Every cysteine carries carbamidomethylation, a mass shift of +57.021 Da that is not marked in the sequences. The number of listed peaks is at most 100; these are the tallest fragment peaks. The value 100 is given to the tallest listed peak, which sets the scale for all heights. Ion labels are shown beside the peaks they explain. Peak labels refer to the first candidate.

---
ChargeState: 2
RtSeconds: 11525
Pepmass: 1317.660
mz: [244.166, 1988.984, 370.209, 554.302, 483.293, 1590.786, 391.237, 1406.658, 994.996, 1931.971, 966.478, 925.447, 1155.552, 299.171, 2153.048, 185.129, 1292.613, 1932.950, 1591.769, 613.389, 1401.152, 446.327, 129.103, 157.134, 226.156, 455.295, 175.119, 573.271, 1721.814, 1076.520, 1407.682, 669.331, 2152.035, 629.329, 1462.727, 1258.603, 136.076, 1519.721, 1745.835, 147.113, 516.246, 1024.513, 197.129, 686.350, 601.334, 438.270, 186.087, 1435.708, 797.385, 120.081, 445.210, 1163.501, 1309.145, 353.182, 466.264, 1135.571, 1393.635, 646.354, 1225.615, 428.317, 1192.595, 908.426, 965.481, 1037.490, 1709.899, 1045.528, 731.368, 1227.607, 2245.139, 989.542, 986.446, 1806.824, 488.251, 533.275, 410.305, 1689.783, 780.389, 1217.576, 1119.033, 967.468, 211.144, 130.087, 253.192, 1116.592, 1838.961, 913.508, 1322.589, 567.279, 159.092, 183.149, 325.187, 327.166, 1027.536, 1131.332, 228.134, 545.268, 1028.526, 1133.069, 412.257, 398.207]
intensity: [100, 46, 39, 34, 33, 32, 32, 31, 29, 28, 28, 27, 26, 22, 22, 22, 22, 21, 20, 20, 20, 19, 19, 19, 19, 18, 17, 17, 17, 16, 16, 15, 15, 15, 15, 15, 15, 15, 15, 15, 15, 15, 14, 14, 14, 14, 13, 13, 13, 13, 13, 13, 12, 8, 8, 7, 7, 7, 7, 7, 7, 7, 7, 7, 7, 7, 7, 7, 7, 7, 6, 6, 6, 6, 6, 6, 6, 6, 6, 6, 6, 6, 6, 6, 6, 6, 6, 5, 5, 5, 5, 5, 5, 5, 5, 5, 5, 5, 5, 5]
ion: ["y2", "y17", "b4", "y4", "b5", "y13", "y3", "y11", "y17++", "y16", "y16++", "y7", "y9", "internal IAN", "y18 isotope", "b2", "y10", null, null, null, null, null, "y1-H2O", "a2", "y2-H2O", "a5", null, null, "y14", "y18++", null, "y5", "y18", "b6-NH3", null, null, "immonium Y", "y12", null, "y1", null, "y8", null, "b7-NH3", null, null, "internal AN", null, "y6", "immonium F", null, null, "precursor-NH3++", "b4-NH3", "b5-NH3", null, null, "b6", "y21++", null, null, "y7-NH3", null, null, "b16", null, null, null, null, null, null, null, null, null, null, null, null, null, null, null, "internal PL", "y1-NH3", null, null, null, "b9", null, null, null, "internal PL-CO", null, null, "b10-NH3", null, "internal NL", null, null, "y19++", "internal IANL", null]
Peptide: AIANLYGPLMALNHMVQQDYFPK
Confidence: 0.99
Mods: none
Explained intensity: 65%
Bond coverage: 19 of 22
From protein: Ran GTPase-activating protein 1 (RANGAP1, P46060)
Location: 531-553

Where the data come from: The sample derives from Homo sapiens. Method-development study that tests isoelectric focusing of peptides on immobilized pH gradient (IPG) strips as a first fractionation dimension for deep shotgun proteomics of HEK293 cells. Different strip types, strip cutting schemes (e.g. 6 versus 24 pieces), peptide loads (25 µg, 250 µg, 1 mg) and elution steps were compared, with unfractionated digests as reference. Sample details: run type: fraction series; strain: HEK293; material: cells; dose: 250 µg peptide; fraction: 06. Proteins were proteolysed with trypsin. The data were collected using HCD fragmentation.